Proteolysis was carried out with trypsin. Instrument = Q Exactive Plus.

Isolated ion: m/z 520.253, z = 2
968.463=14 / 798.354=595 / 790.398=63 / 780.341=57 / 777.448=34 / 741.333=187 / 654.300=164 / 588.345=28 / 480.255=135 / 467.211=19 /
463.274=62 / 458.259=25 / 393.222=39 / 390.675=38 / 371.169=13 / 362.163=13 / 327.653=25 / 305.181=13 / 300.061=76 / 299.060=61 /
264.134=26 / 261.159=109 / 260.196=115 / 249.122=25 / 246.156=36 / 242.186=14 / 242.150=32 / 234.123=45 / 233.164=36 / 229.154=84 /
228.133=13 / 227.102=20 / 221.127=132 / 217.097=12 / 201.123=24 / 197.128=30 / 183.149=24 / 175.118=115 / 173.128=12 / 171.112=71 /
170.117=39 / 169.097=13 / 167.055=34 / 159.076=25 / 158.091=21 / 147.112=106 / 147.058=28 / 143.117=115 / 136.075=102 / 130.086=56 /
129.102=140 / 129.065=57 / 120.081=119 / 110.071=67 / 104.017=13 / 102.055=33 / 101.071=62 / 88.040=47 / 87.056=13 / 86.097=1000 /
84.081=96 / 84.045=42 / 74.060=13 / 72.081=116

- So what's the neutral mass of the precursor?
  Evaluating 2 × (m/z − 1.00728) gives 1038.491 Da.

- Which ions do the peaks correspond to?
  y1 at 175.118, y2 at 246.156, y3 at 393.222, y4 at 480.255, y5 at 654.300, y5(2+) at 327.653, y6 at 741.333, y6(2+) at 371.169, y7 at 798.354, y9 at 968.463, b2 at 129.065, b3 at 242.150, y1-NH3 at 158.091, y6-H2O(2+) at 362.163, y7-H2O at 780.341, y7-H2O(2+) at 390.675, a2 at 101.071, int GL-CO at 143.117, int GL at 171.112, int GLG at 228.133, Imm-L/I at 86.097, Imm-F at 120.081

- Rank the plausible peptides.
  - AGLGSC(pam)SFAR	good

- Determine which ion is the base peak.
  Ion Imm-L/I is the peak at m/z 86.097: the immonium ion of leucine or isoleucine.